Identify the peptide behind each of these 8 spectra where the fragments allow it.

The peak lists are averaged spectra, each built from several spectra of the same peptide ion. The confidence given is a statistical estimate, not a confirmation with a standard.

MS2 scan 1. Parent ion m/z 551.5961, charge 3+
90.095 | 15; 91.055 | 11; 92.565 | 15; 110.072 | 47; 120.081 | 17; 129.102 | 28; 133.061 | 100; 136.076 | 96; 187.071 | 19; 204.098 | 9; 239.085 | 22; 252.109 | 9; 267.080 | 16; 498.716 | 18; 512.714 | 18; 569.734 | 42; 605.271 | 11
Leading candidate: YCEKEFSHNVVLAN
Estimated confidence: very likely
Close rivals: none found
Protein match: Aspartate carbamoyltransferase regulatory chain (pyrI, P0A7F3) | Organism: Escherichia coli | Stretches of unproven order: Y1-C2, E3-H8, V10-L12
Identified fragments:
  133.061 y1
  204.098 y2
  267.080 b2
  512.714 b8 2+
  569.734 b9 2+
  187.071 y2-NH3
  239.085 a2
  252.109 internal HN
  110.072 imm. H
  120.081 imm. F
  136.076 imm. Y

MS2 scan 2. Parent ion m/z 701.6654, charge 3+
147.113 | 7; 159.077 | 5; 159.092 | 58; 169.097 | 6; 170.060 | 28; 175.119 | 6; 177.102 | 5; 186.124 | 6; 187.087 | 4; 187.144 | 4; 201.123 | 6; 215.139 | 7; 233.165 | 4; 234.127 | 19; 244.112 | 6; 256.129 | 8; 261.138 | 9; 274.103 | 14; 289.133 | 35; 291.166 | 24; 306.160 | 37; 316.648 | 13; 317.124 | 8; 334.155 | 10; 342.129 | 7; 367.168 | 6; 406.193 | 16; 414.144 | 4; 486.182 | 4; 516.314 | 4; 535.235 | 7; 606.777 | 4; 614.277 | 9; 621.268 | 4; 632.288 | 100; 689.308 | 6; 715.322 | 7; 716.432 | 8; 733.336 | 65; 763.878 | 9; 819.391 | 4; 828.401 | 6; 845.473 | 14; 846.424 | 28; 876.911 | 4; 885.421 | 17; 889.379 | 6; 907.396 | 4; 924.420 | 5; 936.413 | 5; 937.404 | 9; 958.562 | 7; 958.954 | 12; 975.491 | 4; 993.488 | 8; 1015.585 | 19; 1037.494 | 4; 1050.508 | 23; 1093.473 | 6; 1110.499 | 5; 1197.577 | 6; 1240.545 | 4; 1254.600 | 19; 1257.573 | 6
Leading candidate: WFNESKGFGFITPADGSKD
Estimated confidence: very likely
Close rivals: none found
Protein match: Cold shock-like protein CspC (cspC, P0A9Y6) | Organism: Escherichia coli | Stretches of unproven order: S5-G7, F8-G9, F10-T12, P13-D15, G16-D19
Identified fragments:
  406.193 y4
  689.308 y7
  1050.508 y10
  1254.600 y12
  763.878 y15 2+
  828.401 y16 2+
  885.421 y17 2+
  958.954 y18 2+
  334.155 b2
  819.391 y16-H2O 2+
  876.911 y17-NH3 2+
  306.160 a2
  159.092 imm. W

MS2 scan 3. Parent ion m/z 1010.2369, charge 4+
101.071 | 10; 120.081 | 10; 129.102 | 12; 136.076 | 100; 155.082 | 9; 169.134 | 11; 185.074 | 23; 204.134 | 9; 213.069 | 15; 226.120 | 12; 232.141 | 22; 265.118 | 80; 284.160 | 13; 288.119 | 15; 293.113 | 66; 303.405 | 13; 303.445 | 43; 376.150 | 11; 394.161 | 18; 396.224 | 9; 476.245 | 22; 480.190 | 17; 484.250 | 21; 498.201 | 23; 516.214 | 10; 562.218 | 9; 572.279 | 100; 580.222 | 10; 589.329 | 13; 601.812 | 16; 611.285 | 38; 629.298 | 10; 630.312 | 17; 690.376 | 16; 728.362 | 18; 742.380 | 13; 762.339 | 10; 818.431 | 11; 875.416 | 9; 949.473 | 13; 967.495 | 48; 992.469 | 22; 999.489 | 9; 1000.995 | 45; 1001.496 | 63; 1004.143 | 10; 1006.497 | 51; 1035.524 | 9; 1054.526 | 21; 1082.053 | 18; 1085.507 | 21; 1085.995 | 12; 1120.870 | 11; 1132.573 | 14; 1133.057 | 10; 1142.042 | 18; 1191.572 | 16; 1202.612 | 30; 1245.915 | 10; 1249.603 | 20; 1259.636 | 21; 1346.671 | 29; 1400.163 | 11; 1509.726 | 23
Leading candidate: YETADVTLQAATFYTHTKDMQLYSGPVGMQTLSNAGK
Estimated confidence: very likely
Close rivals: none found
Stretches of unproven order: Y1-E2, A4-D5, V6-L22, P26-V27, S33-A35, G36-K37
Identified fragments:
  204.134 y2
  476.245 y5
  589.329 y6
  690.376 y7
  818.431 y8
  949.473 y9
  1006.497 y10
  1202.612 y12
  601.812 y12 2+
  1259.636 y13
  1346.671 y14
  1509.726 y15
  293.113 b2
  394.161 b3
  580.222 b5
  129.102 y1-H2O
  376.150 b3-H2O
  562.218 b5-H2O
  875.416 b8-H2O
  265.118 a2
  155.082 internal GP
  288.119 internal TAD
  101.071 imm. Q
  120.081 imm. F
  136.076 imm. Y

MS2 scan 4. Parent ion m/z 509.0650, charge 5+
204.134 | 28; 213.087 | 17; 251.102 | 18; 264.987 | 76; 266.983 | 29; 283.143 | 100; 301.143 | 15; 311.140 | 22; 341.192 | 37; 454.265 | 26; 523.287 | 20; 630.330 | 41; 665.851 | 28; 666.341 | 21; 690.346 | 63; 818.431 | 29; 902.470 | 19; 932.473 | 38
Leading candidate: YFSNVKPDLFADVINKFMAHGK
Estimated confidence: very likely
Close rivals: none found
Protein match: Cytochrome bo(3) ubiquinol oxidase subunit 2 (cyoA, P0ABJ1) | Organism: Escherichia coli | Stretches of unproven order: Y1-F2, S3-F10, D12-V13, F17-A19, G21-K22
Identified fragments:
  204.134 y2
  341.192 y3
  690.346 y6
  818.431 y7
  932.473 y8
  523.287 y9 2+
  630.330 y11 2+
  665.851 y12 2+
  311.140 b2
  283.143 a2
  213.087 internal PD
  454.265 internal KPDL

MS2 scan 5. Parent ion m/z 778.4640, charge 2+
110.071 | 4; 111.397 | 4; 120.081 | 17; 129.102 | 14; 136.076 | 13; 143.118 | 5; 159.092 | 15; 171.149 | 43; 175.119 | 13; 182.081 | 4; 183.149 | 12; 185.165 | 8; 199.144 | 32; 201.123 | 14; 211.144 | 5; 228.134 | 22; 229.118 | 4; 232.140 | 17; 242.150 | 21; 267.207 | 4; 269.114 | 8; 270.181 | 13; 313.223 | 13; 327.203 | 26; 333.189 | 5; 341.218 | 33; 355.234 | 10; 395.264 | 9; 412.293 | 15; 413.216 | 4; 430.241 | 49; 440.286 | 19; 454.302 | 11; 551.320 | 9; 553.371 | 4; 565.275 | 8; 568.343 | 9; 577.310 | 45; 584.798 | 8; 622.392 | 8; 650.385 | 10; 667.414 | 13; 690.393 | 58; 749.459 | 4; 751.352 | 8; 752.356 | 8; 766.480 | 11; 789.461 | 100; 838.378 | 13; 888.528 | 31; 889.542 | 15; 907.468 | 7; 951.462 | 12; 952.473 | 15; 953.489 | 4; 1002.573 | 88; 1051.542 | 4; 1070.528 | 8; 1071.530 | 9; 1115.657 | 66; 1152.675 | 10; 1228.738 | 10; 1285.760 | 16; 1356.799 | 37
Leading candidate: VVAGLLN(deam)VVIFPTGR
Estimated confidence: near certain
Close rivals: none found
Protein match: Acyl-coenzyme A dehydrogenase (fadE, Q47146) | Organism: Escherichia coli | Stretches of unproven order: none
Identified fragments:
  175.119 y1
  232.140 y2
  333.189 y3
  430.241 y4
  577.310 y5
  690.393 y6
  789.461 y7
  888.528 y8
  199.144 b2
  270.181 b3
  327.203 b4
  440.286 b5
  553.371 b6
  413.216 y4-NH3
  650.385 b7-H2O
  749.459 b8-H2O
  171.149 a2
  412.293 a5
  201.123 internal LN(deam)-CO
  228.134 internal VAG
  229.118 internal LN(deam)
  242.150 internal AGL
  341.218 internal VAGL
  355.234 internal AGLL
  120.081 imm. F
  889.542 y8 isotope

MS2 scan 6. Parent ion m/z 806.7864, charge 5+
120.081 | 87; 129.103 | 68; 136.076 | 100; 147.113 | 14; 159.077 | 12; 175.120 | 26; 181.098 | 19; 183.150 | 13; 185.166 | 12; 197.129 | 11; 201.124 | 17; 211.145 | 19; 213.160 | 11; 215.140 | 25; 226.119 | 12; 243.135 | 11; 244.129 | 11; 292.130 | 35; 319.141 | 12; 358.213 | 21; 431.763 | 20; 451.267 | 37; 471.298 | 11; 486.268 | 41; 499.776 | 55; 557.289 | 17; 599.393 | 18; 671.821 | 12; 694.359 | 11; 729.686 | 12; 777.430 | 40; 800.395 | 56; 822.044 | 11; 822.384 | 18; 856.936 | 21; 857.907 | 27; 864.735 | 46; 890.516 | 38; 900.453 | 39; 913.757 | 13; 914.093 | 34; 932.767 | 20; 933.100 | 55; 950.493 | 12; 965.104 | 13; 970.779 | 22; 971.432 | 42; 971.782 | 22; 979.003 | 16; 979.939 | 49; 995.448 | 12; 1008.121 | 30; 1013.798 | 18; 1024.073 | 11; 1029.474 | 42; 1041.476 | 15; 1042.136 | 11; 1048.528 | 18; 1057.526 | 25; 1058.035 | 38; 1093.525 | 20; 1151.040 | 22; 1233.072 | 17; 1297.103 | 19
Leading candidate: YQ(deam)KPLFIVEN(deam)GFGAYDKVEDDGSINDDYRIDYLR
Estimated confidence: likely
Close rivals: YQKPLFIVEN(deam)GFGAYDKVEDDGSIN(deam)DDYRIDYLR (long shot)
Identified fragments, taking the likeliest candidate:
  175.120 y1
  451.267 y3
  499.776 y7 2+
  557.289 y8 2+
  671.821 y10 2+
  800.395 y13 2+
  857.907 y14 2+
  979.939 y16 2+
  1029.474 y17 2+
  1093.525 y18 2+
  1151.040 y19 2+
  822.044 y20 3+
  864.735 y22 3+
  913.757 y23 3+
  932.767 y24 3+
  971.432 y16-NH3 2+
  183.150 internal PL-CO
  185.166 internal IV-CO
  201.124 internal SI
  211.145 internal PL
  213.160 internal IV
  244.129 internal DK
  292.130 internal GAY
  358.213 internal PLF
  471.298 internal PLFI
  120.081 imm. F
  136.076 imm. Y
  822.384 y20 3+ isotope
  914.093 y23 3+ isotope
  933.100 y24 3+ isotope

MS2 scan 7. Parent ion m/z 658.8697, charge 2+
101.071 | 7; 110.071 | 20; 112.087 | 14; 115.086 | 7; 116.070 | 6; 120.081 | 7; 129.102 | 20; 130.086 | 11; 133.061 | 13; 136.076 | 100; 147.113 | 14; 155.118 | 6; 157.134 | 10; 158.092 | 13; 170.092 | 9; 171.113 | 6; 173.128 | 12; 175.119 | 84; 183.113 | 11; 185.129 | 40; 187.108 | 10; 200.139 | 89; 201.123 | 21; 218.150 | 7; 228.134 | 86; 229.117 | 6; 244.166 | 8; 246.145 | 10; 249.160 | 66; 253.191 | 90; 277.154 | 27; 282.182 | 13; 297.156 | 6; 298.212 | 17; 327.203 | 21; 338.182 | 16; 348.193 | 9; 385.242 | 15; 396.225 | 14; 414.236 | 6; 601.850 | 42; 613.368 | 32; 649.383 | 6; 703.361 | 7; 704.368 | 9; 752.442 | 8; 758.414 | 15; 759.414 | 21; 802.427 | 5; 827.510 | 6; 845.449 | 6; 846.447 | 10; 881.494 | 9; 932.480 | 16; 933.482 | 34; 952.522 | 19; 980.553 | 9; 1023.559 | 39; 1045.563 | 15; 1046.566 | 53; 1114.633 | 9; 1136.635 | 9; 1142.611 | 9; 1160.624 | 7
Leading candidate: YLAAERPVLER
Estimated confidence: near certain
Close rivals: none found
Protein match: Sulfate adenylyltransferase subunit 2 (cysD, P21156) | Organism: Escherichia coli | Stretches of unproven order: Y1-L2, A4-E5, P7-E10
Identified fragments:
  175.119 y1
  613.368 y5
  385.242 y6 2+
  277.154 b2
  348.193 b3
  704.368 b6
  1142.611 b10
  158.092 y1-NH3
  752.442 y6-NH3
  881.494 y7-NH3
  952.522 y8-NH3
  1023.559 y9-NH3
  1136.635 y10-NH3
  249.160 a2
  1114.633 a10
  112.087 imm. R-NH3
  136.076 imm. Y

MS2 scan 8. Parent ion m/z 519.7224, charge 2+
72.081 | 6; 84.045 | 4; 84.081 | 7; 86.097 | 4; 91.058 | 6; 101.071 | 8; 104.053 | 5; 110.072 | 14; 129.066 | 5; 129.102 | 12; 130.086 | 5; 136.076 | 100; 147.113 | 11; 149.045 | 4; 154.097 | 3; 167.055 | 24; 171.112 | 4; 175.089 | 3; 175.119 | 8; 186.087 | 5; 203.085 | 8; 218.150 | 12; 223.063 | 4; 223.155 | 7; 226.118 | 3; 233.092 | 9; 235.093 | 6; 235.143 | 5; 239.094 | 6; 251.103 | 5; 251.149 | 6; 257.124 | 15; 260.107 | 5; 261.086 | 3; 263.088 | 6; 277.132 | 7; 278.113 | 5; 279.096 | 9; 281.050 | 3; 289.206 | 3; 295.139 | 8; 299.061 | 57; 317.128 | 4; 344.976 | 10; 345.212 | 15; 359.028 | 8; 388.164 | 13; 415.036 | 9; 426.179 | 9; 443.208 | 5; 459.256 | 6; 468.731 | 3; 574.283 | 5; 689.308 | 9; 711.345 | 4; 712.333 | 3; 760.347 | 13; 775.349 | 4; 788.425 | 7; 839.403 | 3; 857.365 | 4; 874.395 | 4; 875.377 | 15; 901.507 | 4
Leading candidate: YN(deam)AN(deam)DNPTK
Estimated confidence: near certain
Close rivals: none found
Protein match: Bifunctional aldehyde-alcohol dehydrogenase AdhE (adhE, P0A9Q7) | Organism: Escherichia coli | Stretches of unproven order: P7-T8
Identified fragments:
  147.113 y1
  345.212 y3
  459.256 y4
  574.283 y5
  689.308 y6
  760.347 y7
  875.377 y8
  279.096 b2
  129.102 y1-H2O
  130.086 y1-NH3
  857.365 y8-H2O
  261.086 b2-H2O
  251.103 a2
  84.081 imm. K-NH3
  136.076 imm. Y

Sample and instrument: Biological source: Escherichia coli. Precursor fragmentation: HCD.